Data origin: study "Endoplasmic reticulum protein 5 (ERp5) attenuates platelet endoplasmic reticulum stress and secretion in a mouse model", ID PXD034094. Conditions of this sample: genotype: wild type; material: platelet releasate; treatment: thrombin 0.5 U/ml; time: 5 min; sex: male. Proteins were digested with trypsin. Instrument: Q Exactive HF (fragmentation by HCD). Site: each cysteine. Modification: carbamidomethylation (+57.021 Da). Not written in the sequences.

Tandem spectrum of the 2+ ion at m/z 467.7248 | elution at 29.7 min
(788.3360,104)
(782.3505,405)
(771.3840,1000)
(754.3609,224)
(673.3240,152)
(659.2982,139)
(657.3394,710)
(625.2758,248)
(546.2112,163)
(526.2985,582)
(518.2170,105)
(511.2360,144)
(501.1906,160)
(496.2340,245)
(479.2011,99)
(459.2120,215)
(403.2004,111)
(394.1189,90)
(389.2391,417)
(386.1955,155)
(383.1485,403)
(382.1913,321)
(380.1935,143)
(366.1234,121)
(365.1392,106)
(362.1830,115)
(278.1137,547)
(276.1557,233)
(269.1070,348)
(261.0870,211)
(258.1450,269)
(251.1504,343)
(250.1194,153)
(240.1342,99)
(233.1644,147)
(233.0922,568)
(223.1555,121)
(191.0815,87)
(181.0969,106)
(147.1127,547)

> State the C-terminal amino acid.
Lysine, K.

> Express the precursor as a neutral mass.
The neutral mass is 933.435 Da, from (m/z − 1.00728) × 2.

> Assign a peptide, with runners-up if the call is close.
1) YNMHLEK	99%

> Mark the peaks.
ion	m/z
y6	771.38
y5	657.34
y4	526.30
y1	147.11
b2	278.11
y3	389.24
internal-NMH	383.15
internal-MH	269.11
internal-HL	251.15
internal-MHL	382.19
y2-H2O	258.15
internal-NMHL	496.23
y2	276.16
y6-NH3	754.36
parent-NH3^2	459.21
b2-NH3	261.09
b4	546.21
y6^2	386.20
a2	250.12
internal-MHLE	511.24
internal-HLE	380.19
b5	659.30
internal-HL-CO	223.16
internal-HLE-H2O	362.18
a4	518.22
b6	788.34

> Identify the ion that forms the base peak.
Assignment for m/z 771.3840: y6, i.e. the last 6 residues (NMHLEK), charge 1+.

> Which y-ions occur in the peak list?
y1, y2, y3, y4, y5 and y6.